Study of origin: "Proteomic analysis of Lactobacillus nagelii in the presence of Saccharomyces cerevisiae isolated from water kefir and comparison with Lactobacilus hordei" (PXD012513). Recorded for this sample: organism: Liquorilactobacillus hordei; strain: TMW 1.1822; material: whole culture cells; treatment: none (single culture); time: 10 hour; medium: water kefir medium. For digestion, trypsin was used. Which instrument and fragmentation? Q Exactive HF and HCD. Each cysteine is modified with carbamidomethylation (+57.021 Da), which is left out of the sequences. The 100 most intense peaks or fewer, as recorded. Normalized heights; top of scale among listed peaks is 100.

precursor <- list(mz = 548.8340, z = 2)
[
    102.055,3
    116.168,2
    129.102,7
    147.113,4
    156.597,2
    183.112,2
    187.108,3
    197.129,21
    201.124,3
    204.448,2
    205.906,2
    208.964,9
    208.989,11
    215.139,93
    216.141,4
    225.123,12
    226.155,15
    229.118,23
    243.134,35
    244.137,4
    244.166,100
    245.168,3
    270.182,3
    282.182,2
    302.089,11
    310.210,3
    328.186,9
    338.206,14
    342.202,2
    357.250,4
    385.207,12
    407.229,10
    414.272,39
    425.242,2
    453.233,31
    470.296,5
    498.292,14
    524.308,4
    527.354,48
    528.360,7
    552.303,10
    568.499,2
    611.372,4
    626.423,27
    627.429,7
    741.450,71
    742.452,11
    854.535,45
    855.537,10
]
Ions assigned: y1 +K 147.11 | y2 +P 244.17 | y3 +L 357.25 | y4 +G 414.27 | y5 +L 527.35 | y6 +V 626.42 | y7 +D 741.45 | y8 +L 854.54 | b2 +EL 243.13 | y1-H2O 129.10 | y2-H2O 226.16 | b2-H2O 225.12 | b3-H2O 338.21 | b4-H2O 453.23 | b5-H2O 552.30 | a1 102.06 | a2 215.14 | internal LD-CO 201.12 | internal LD 229.12 | internal VLG 270.18 | internal LDV 328.19 | internal LLD 342.20 | internal DVLG 385.21 | a2 iso1 216.14 | b2 iso1 244.14 | y2 iso1 245.17 | y5 iso1 528.36 | y6 iso1 627.43 | y7 iso1 742.45 | y8 iso1 855.54
Best match: ELLDVLGLPK
Probability: 0.99
Also possible: -
Chemical formula: C51H89N11O15; Theoretical neutral mass: 1095.6540 Da; Cleavages seen: 8 of 9; Source protein: NADPH-dependent oxidoreductase (BSQ49_04890, A0A3S6QNQ9); Protein's organism: Liquorilactobacillus hordei; Stretches of unproven order: E1-L2